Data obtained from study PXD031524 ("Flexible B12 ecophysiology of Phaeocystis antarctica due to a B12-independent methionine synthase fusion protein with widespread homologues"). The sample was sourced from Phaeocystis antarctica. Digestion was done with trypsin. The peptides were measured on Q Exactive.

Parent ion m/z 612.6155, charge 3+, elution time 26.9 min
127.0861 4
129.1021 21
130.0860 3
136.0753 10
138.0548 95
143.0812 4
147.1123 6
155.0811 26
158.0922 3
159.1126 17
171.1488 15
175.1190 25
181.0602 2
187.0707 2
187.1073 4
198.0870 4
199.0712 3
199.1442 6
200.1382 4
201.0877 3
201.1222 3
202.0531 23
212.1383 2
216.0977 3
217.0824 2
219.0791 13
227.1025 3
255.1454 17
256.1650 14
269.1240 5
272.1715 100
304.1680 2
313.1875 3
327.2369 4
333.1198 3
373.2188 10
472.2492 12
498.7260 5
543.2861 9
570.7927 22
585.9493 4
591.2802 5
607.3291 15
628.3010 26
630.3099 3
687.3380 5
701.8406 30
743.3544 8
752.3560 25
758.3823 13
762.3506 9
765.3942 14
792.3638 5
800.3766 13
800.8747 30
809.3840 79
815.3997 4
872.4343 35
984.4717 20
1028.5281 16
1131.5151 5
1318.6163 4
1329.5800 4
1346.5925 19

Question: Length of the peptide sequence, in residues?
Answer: 17 amino acid residues.

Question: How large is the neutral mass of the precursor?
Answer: The calculation (m/z − 1.00728) × 3 returns 1834.825 Da.

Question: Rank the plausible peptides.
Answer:
  AM[+15.9949]NTFDRPEAGSAAEPR | 99%

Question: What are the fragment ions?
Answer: internal AA 143.0812; b2-CH4SO 155.0811; y1-NH3 158.0922; y1 175.1190; internal NT-H2O 198.0870; internal EA 201.0877; internal NT 216.0977; b2 219.0791; internal PE 227.1025; y2-NH3 255.1454; b3-CH4SO 269.1240; y2 272.1715; b3 333.1198; y4 472.2492; y5 543.2861; y11++ 570.7927; parent-CH4SO+++ 591.2802; y12++ 628.3010; y6 630.3099; y7 687.3380; y13++ 701.8406; y14-H2O++ 743.3544; y14++ 752.3560; y8 758.3823; y15-H2O++ 800.3766; y15-NH3++ 800.8747; y15++ 809.3840; y10 984.4717; b13-H2O 1346.5925

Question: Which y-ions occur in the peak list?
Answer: y1, y2, y4, y5, y6, y7, y8, y10, y11, y12, y13, y14 and y15.

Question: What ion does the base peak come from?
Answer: m/z 272.1715, ion y2, the last 2 residues (PR), charge 1+.

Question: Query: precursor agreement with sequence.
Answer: That is an error of -1.2 ppm, since the calculated m/z is 612.6162.